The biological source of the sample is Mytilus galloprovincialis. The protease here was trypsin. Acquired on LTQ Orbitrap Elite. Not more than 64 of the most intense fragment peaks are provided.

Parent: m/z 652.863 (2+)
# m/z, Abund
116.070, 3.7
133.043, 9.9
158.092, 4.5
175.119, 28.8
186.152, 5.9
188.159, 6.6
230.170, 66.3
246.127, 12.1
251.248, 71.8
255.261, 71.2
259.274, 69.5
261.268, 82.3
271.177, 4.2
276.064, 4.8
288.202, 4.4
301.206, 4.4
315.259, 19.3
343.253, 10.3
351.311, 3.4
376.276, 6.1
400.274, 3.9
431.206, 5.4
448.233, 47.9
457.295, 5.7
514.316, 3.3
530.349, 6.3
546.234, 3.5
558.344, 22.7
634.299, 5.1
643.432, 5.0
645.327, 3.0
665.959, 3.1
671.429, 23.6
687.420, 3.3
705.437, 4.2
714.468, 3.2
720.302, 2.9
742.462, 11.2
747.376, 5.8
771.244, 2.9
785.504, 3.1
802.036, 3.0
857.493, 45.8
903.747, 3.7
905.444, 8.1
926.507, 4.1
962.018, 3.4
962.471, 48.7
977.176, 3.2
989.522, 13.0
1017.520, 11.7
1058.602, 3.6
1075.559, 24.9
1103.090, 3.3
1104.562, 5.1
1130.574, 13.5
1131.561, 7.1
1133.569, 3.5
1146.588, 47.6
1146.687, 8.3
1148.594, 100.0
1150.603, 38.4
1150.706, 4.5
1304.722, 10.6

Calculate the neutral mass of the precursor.
1303.711 Da [(m/z − 1.00728) × 2].

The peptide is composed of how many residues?
It has 10 residues.

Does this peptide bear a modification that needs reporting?
Yes, namely a TMT 6/10/11-plex tag on the N-terminus and carbamidomethylation on C8.

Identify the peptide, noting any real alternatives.
1) [TMT6plex]-LGGTLADC[Carbamidomethyl]IR (near certain, 99%)

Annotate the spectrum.
175.119 → y1
288.202 → y2
448.233 → y3
634.299 → y5
747.376 → y6
905.444 → y8
962.471 → y9
343.253 → b1
400.274 → b2
457.295 → b3
558.344 → b4
671.429 → b5
742.462 → b6
857.493 → b7
1017.520 → b8
158.092 → y1-17
271.177 → y2-17
431.206 → y3-17
546.234 → y4-17
315.259 → a1
530.349 → a4
643.432 → a5
714.468 → a6
989.522 → a8
1304.722 → precursor
133.043 → immonium C(cam)
230.170 → cleaved tag